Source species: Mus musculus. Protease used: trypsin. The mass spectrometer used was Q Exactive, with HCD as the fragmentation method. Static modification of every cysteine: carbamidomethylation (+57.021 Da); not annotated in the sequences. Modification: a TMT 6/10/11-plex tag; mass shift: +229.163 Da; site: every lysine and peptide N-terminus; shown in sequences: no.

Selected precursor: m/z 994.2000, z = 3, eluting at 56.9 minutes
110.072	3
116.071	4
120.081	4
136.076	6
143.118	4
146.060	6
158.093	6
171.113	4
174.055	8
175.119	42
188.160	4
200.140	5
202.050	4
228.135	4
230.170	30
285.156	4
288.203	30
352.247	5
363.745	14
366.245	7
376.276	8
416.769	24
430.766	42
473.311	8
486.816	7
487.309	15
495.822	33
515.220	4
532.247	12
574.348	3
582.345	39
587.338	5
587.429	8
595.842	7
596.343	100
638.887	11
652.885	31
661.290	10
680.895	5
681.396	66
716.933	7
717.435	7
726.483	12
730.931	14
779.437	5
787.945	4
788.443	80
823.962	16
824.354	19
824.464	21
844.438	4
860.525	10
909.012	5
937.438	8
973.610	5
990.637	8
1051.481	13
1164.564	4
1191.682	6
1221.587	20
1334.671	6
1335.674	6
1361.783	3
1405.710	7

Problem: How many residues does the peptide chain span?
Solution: Peptide length = 22 residues.

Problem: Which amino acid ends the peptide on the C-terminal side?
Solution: It is arginine (R).

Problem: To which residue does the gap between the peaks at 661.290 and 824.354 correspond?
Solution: With a residue mass of 163.063, tyrosine (Y) matches the gap of 163.064.

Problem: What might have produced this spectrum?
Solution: KGSELW[+31.9898]LGVDALGLNIYEQNDR [0.90]

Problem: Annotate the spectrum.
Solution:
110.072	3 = ?
116.071	4 = ?
120.081	4 = ?
136.076	6 = immonium Y
143.118	4 = internal LG-CO
146.060	6 = ?
158.093	6 = y1-NH3
171.113	4 = internal LG
174.055	8 = ?
175.119	42 = y1
188.160	4 = ?
200.140	5 = internal LN-CO
202.050	4 = ?
228.135	4 = internal LN
230.170	30 = whole tag
285.156	4 = internal GLN
288.203	30 = ?
352.247	5 = ?
363.745	14 = ?
366.245	7 = b3(2+)
376.276	8 = ?
416.769	24 = ?
430.766	42 = b4(2+)
473.311	8 = ?
486.816	7 = ?
487.309	15 = b5(2+)
495.822	33 = ?
515.220	4 = y4-NH3
532.247	12 = y4
574.348	3 = ?
582.345	39 = ?
587.338	5 = b6-H2O(2+)
587.429	8 = b1
595.842	7 = ?
596.343	100 = b6(2+)
638.887	11 = ?
652.885	31 = b7(2+)
661.290	10 = y5
680.895	5 = ?
681.396	66 = b8(2+)
716.933	7 = ?
717.435	7 = ?
726.483	12 = ?
730.931	14 = b9(2+)
779.437	5 = b10-H2O(2+)
787.945	4 = ?
788.443	80 = b10(2+)
823.962	16 = b11(2+)
824.354	19 = y6
824.464	21 = b11(2+) isotope
844.438	4 = ?
860.525	10 = b4
909.012	5 = b13(2+)
937.438	8 = y7
973.610	5 = b5
990.637	8 = ?
1051.481	13 = y8
1164.564	4 = y9
1191.682	6 = b6
1221.587	20 = y10
1334.671	6 = y11
1335.674	6 = y11 isotope
1361.783	3 = b8
1405.710	7 = y12

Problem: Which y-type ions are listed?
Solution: y1, y4, y5, y6, y7, y8, y9, y10, y11 and y12.